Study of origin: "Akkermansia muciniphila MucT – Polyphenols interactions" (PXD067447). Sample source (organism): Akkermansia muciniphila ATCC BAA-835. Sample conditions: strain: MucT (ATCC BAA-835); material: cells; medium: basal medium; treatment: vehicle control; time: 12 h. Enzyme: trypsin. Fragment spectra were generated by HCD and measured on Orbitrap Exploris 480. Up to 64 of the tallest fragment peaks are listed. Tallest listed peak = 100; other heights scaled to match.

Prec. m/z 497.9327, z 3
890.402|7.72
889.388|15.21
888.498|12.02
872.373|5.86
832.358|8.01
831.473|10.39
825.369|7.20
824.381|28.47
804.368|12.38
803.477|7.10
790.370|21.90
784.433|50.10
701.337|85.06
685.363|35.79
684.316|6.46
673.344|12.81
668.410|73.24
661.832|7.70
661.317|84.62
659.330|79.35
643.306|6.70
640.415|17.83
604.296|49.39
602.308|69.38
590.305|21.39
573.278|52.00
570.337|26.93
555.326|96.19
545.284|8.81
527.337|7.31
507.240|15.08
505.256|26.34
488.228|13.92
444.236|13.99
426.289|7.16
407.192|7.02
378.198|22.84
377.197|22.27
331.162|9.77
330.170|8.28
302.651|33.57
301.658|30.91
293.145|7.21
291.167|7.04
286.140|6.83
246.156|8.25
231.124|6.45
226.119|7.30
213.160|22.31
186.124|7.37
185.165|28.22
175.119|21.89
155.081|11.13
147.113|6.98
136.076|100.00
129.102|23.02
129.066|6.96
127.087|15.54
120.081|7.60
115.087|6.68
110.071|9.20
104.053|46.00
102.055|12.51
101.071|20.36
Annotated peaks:
  147.11 y1
  291.17 y3
  378.20 y4
  507.24 y5
  604.30 y6
  302.65 y6^2
  661.32 y7
  331.16 y7^2
  824.38 y8
  555.33 b5
  668.41 b6
  831.47 b7
  888.50 b8
  673.34 b13^2
  129.10 y1-18
  186.12 y2-18
  643.31 y7-18
  640.42 a6
  803.48 a7
  102.06 imm. E
  136.08 imm. Y
Peptide matches:
1) GRIVEIYGPESSGK (99%)
Mods: none | Chemical formula: C65H106N18O22 | Precursor error: +2.3 ppm | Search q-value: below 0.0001 | Species: Akkermansia muciniphila
Further peaks fit a co-eluting peptide: RWTEQMGPQMAR/3 at m/z 497.57, with y1 175.12, y2 246.16, y3 377.20, b3 444.24, y4 505.26, b4 573.28, y5 602.31, y6 659.33, b5 701.34, y7 790.37